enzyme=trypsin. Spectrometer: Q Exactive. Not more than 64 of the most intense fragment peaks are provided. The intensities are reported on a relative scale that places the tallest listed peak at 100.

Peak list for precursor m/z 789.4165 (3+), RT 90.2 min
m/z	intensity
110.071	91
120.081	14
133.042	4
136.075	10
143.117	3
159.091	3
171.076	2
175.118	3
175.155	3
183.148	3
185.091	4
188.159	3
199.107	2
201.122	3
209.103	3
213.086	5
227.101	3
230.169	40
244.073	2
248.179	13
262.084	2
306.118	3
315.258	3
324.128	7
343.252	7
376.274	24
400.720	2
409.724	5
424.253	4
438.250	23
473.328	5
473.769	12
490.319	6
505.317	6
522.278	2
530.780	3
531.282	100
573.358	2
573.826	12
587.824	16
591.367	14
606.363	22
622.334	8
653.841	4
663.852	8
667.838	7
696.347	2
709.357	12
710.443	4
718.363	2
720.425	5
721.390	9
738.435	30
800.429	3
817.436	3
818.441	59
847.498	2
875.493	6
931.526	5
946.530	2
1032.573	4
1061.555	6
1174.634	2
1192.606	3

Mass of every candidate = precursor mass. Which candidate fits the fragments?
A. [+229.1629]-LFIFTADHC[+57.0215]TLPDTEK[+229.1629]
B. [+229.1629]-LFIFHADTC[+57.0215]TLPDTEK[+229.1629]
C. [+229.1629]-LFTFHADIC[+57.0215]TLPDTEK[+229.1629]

Answer: C
The matched b and y ions number 15 for A, 15 for B and 23 for C.

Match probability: 99%
Peak labels:
imm. H 110.071
imm. F 120.081
imm. C(cam) 133.042
int PD-CO 185.091
int HA 209.103
int PD 213.086
tag ion 230.169
int C[+57.0215]T-H2O 244.073
int C[+57.0215]T 262.084
a1 315.258
int HAD 324.128
b1 343.252
y1 376.274
y5-H2O^2 400.720
y5^2 409.724
b5^2 438.250
b6^2 473.769
b2 490.319
y2 505.317
b7-H2O^2 522.278
b7^2 531.282
b3-H2O 573.358
b8^2 587.824
b3 591.367
y3 606.363
b9^2 667.838
b10-H2O^2 709.357
a4 710.443
b10^2 718.363
b4-H2O 720.425
y4 721.390
b4 738.435
y5-H2O 800.429
y5 818.441
a5 847.498
b5 875.493
y6 931.526
b6 946.530
y7 1032.573
b7 1061.555
b8 1174.634
y8 1192.606